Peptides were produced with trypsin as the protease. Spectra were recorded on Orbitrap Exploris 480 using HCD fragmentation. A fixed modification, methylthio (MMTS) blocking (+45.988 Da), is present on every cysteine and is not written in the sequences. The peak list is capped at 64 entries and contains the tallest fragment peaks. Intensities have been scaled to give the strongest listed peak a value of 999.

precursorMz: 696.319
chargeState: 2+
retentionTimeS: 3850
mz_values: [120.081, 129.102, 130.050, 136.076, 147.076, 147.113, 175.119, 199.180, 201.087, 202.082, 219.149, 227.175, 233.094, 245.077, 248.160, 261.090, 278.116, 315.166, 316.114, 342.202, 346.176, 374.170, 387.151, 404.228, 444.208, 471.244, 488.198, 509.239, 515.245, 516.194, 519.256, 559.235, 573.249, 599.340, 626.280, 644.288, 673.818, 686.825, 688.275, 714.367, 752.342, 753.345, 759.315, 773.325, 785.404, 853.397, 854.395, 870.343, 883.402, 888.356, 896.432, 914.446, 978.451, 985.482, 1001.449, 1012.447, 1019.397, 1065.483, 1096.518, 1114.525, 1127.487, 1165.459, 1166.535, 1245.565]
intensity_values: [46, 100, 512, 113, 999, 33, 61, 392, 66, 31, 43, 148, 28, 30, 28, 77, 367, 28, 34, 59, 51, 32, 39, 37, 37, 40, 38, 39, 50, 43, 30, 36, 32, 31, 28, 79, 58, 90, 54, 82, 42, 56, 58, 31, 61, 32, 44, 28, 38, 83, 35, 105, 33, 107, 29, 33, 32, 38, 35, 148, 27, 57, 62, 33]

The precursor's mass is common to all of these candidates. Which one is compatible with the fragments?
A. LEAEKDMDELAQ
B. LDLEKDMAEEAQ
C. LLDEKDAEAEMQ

(C)
Looking at matched b and y ions, we get 2 for A, 6 for B and 13 for C.

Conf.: confident, 99%
Fragment ions:
147.08 → y1
130.05 → y1-NH3
199.18 → a2
278.12 → y2
1114.53 → b10
227.18 → b2
985.48 → b9
914.45 → b8
714.37 → b6
261.09 → y2-NH3
201.09 → AE internal
785.40 → b7
342.20 → b3
1165.46 → y10
471.24 → b4
387.15 → DAEA internal
488.20 → DEKD internal
444.21 → EKDA internal
896.43 → b8-H2O
1096.52 → b10-H2O
316.11 → DAE internal
1245.57 → b11
599.34 → b5
245.08 → DE internal
315.17 → KDA internal